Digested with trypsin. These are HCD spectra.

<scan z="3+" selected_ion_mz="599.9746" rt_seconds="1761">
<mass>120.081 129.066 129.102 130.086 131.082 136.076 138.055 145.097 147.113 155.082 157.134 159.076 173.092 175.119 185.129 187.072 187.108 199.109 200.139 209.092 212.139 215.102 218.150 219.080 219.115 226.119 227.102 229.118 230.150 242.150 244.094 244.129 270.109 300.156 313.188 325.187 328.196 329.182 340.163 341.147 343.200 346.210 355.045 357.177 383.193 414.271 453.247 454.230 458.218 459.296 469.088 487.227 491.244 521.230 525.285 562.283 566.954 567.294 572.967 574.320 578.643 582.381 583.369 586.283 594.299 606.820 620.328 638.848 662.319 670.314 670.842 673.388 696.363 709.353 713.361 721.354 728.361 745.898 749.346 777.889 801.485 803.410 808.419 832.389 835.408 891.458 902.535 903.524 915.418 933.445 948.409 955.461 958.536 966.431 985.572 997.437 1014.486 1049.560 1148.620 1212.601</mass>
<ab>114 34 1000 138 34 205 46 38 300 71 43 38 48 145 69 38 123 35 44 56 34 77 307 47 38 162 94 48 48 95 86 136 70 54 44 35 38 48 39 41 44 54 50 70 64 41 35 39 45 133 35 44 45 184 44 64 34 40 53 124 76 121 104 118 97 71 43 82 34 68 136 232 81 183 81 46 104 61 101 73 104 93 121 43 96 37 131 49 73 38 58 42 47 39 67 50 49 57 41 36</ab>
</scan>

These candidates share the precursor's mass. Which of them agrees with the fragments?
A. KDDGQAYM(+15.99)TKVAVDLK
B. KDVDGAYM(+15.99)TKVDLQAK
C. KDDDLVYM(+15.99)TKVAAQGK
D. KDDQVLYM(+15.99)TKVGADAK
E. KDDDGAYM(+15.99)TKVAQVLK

B, that is, KDVDGAYM(+15.99)TKVDLQAK. Ion matches (b and y): 4 for A, 23 for B, 4 for C, 7 for D and 4 for E.

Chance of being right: 0.99
What each peak is: 129.102 y1-H2O; 218.150 y2; 147.113 y1; 673.388 y6; 136.076 Imm-Y; 226.119 b2-H2O; 130.086 y1-NH3; 670.842 y12 2+; 244.129 b2; 459.296 y4; 902.535 y8; 574.320 y5; 586.283 b6; 728.361 y13 2+; 801.485 y7; 749.346 b7; 594.299 precursor-NH3 3+; 835.408 y15 2+; 227.102 b2-NH3; 803.410 y15-CH4SO 2+; 244.094 int DGA; 638.848 y12-CH4SO 2+; 696.363 y13-CH4SO 2+; 578.643 precursor-CH4SO 3+; 777.889 y14 2+; 606.820 y10 2+; 357.177 int DLQ; 670.314 b12 2+; 985.572 y9-CH4SO; 745.898 y14-CH4SO 2+; 1049.560 y9; 346.210 y3; 997.437 b9; 329.182 y3-NH3; 230.150 y4 2+; 721.354 a7; 458.218 b4; 200.139 y2-H2O; 525.285 y9 2+; 343.200 b3; 313.188 int LQA; 832.389 b8-CH4SO; 328.196 y6-H2O 2+; 325.187 b3-H2O